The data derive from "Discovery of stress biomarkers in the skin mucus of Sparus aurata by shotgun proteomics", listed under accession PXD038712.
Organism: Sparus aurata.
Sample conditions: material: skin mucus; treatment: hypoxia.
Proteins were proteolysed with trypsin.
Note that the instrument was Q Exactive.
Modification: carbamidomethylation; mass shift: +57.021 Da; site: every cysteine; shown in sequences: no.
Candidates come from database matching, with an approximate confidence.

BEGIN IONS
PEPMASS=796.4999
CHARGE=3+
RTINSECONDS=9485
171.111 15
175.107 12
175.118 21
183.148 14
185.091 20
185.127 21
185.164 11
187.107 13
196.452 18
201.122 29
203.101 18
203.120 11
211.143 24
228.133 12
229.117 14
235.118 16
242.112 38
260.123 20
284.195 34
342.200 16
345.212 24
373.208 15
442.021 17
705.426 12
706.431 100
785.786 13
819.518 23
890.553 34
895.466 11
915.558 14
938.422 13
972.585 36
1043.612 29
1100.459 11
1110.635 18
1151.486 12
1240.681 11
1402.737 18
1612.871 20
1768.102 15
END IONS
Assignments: 185.127 b2, 284.195 b3, 705.426 y7, 915.558 y9, 972.585 y10, 1043.612 y11
Possible identities:
1. LAVLPVAGALLGGVLAGPIGLLAGFK: 60%
Observed mass: 2386.478 Da